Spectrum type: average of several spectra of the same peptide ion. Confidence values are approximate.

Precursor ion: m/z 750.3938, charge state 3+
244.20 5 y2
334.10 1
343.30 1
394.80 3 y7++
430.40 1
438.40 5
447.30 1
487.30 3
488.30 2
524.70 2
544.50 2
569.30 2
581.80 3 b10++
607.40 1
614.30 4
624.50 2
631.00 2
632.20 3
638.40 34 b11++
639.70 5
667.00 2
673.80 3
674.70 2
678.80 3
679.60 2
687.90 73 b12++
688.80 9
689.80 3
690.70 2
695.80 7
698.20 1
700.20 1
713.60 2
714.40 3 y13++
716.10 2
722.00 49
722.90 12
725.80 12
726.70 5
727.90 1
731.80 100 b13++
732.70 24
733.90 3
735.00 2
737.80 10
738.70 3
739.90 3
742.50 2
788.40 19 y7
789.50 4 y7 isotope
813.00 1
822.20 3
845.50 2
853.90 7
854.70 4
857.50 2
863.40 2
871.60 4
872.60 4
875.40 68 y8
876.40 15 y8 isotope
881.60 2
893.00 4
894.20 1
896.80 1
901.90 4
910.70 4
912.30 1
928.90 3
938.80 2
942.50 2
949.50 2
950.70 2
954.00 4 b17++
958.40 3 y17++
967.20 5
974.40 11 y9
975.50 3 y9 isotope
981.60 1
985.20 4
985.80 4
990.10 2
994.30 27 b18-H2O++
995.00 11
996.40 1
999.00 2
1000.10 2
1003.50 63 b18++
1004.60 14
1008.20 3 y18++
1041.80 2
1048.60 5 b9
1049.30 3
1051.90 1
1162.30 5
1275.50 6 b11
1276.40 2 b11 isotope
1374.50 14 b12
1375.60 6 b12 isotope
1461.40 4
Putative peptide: YAVIC(+57.02)SQLLNLVSPTC(+57.02)SVPK (confident, 99%)
Calculated mass: 2248.1596 Da
Protein: Mucin-6 (MUC6, F1NBL0)
Position in protein: 183-202
Organism: Gallus gallus
Stretches of unproven order: Y1-A2, I4-Q7, P14-S17, P19-K20

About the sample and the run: In terms of species, the sample is from Gallus gallus. MS2 fragmentation method: CID. The fragment scans are low resolution (about ±0.5 m/z).